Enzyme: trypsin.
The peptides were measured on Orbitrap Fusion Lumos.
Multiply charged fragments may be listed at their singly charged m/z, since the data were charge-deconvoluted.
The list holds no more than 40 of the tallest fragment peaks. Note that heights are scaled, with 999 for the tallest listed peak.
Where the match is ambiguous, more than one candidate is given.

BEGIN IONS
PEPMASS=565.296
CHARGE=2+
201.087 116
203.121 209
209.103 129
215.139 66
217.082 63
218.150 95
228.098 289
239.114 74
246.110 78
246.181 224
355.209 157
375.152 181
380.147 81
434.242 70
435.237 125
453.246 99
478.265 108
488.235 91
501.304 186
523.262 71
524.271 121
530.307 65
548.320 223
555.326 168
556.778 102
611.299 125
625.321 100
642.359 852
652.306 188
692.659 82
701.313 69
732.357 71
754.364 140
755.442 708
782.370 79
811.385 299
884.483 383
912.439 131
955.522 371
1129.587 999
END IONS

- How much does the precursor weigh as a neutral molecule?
  1128.577 Da, calculated as (m/z − 1.00728) × 2.

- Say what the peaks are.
  218.15 = y2 +AK; 355.21 = y3 +H; 555.33 = y5 +SI; 642.36 = y6 +S; 755.44 = y7 +L; 884.48 = y8 +E; 955.52 = y9 +A; 478.27 = y9(2+); 246.11 = b3 +SSA; 375.15 = b4 +E; 488.24 = b5 +L; 912.44 = b9; 228.10 = b3-H2O; 556.78 = precursor-NH3(2+); 1129.59 = precursor; 201.09 = int(AE); 209.10 = int(HA)

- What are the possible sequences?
  1. SSAELSSIHAK, 99%

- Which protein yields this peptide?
  NAD-dependent protein deacetylase HST1 (HST1, P53685), residues 137 to 147.

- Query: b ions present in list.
  b3, b4, b5 and b9.

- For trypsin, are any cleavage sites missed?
  Zero.